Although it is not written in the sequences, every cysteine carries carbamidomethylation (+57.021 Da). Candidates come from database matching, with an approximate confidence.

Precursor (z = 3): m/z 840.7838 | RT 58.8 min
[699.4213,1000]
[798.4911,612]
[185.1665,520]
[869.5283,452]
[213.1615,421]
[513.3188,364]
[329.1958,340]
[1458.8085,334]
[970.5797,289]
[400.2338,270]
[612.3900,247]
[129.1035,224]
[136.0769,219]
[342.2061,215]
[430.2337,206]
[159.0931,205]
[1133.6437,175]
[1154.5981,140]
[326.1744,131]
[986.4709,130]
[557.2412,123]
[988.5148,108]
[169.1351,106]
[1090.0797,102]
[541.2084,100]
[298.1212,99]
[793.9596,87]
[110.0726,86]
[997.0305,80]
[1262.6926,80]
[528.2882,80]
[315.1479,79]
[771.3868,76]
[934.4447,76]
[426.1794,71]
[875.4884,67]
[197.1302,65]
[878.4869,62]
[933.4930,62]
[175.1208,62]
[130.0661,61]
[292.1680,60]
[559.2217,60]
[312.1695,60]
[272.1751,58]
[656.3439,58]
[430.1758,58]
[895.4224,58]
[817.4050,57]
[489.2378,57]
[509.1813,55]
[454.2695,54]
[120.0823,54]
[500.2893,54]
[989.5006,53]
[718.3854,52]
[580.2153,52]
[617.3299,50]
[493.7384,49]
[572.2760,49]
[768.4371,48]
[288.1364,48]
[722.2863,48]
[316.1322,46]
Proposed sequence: LVEWQDYKPVEYTAVSVLAGPR (very strong, 99%)
Precursor error: +9.3 ppm; Bonds covered: 19 of 21; Organism: Homo sapiens; Neutral mass: 2519.330 Da; Residues the ladder does not order: L1-V2, P9-V10
Peak annotations: y1 at 175.12, y2 at 272.18, y3 at 329.20, y4 at 400.23, y5 at 513.32, y6 at 612.39, y7 at 699.42, y8 at 798.49, y9 at 869.53, y10 at 970.58, y11 at 1133.64, y12 at 1262.69, y14 at 1458.81, y15²⁺ at 793.96, y16²⁺ at 875.49, y18²⁺ at 997.03, y19²⁺ at 1090.08, y20²⁺ at 1154.60, b2 at 213.16, b3 at 342.21, b4 at 528.29, b5 at 656.34, b7 at 934.44, y3-NH3 at 312.17, y18-NH3²⁺ at 988.51, b13-H2O²⁺ at 817.41, a2 at 185.17, a4 at 500.29, int. PV-CO at 169.14, int. PV at 197.13, int. EW-CO at 288.14, int. YK at 292.17, int. EW-H2O at 298.12, int. WQ at 315.15, int. EW at 316.13, int. PVE at 326.17, int. WQD at 430.18, int. KPVE at 454.27, int. PVEY at 489.24, int. EWQD at 559.22, immonium Y at 136.08, immonium W at 159.09

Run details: Sample species: Homo sapiens. Fragmentation type: HCD.